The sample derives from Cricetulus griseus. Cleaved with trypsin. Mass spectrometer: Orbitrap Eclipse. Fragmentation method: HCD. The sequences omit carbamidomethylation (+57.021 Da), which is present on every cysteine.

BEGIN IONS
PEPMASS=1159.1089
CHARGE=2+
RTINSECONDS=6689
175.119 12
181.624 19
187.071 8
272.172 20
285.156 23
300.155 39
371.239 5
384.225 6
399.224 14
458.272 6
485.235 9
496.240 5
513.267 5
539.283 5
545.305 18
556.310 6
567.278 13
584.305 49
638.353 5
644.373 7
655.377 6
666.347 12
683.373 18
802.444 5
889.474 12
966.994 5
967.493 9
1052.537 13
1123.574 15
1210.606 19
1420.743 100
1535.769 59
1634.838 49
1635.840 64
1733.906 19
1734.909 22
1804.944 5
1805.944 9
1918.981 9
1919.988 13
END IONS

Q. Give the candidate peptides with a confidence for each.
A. DALVNAVVDPLSAYSSAVSSVPR [firm]

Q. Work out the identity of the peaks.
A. 175.119 y1, 272.172 y2, 371.239 y3, 458.272 y4, 545.305 y5, 644.373 y6, 802.444 y8, 889.474 y9, 1052.537 y10, 1123.574 y11, 1210.606 y12, 1420.743 y14, 1535.769 y15, 1634.838 y16, 1733.906 y17, 1804.944 y18, 1918.981 y19, 187.071 b2, 300.155 b3, 399.224 b4, 513.267 b5, 584.305 b6, 683.373 b7, 496.240 b5-NH3, 567.278 b6-NH3, 666.347 b7-NH3, 556.310 a6, 655.377 a7, 285.156 int. VNA, 384.225 int. VNAV, 1635.840 y16 isotope, 1734.909 y17 isotope, 1805.944 y18 isotope, 1919.988 y19 isotope

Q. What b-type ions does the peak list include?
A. b2, b3, b4, b5, b6 and b7.

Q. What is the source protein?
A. Protein transport protein Sec24B isoform X2 (Sec24b, A0A9J7J6I2), residues 1053 to 1075; number of other genes with the same peptide: 2.